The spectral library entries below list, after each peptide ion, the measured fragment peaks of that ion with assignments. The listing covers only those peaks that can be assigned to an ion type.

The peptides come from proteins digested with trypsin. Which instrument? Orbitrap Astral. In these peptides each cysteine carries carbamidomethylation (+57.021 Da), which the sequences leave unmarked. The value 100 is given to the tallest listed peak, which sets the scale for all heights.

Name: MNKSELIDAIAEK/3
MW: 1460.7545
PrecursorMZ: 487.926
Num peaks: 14
129.10 41 y1-H2O
147.11 48 y1
258.14 18 y2-H2O
276.15 29 y2
300.16 34 int IDA
347.19 56 y3
458.26 19 int KSEL
460.28 24 y4
531.31 31 y5
590.26 19 b5
646.34 100 y6
703.34 43 b6
759.42 25 y7
1088.58 21 y10
How sure: firm

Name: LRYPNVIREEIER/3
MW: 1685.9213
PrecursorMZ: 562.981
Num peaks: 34
112.09 15 Imm-R-NH3
136.08 7 Imm-Y
158.09 15 y1-NH3
175.12 80 y1
253.17 49 b2-NH3
270.19 15 b2
287.13 5 y2-NH3
304.16 5 y2
322.68 10 b5 2+
372.21 5 b6 2+
407.71 7 y6-NH3 2+
417.24 18 y3
433.26 8 b3
506.80 7 b8 2+
525.29 12 y12 3+
546.29 15 y4
556.98 15 precursor-H2O 3+
557.30 25 precursor-NH3 3+
571.33 9 b9 2+
627.84 53 y10 2+
635.85 50 b10 2+
644.35 29 b5
657.32 6 y5-H2O
675.33 26 y5
692.39 25 b11 2+
700.37 5 y11-H2O 2+
700.87 6 y11-H2O 2+ isotope
709.37 100 y11 2+
715.42 10 a6
743.42 44 b6
756.91 65 b12 2+
778.91 17 y12-NH3 2+
814.40 27 y6-NH3
927.49 16 y7-NH3
How sure: firm

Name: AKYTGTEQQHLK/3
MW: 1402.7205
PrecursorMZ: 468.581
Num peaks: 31
110.07 8 Imm-H
129.10 100 y1-H2O
130.09 6 y1-NH3
136.08 27 Imm-Y
147.11 12 y1
159.08 5 int TG
183.11 3 b2-NH3
200.14 11 b2
237.12 16 int YT-CO
251.15 4 int HL
260.20 6 y2
265.12 6 int YT
363.20 7 b3
382.70 3 y6-H2O 2+
397.26 9 y3
433.23 3 y7-H2O 2+
442.23 4 y7 2+
461.74 5 y8-H2O 2+
462.23 3 y8-NH3 2+
508.29 3 y4-NH3
521.27 12 b5
525.31 3 y4
602.80 5 y10 2+
603.30 7 y10 2+ isotope
636.35 4 y5-NH3
653.37 7 y5
782.41 7 y6
883.45 3 y7
923.45 3 y8-NH3
940.48 11 y8
1041.53 3 y9
How sure: firm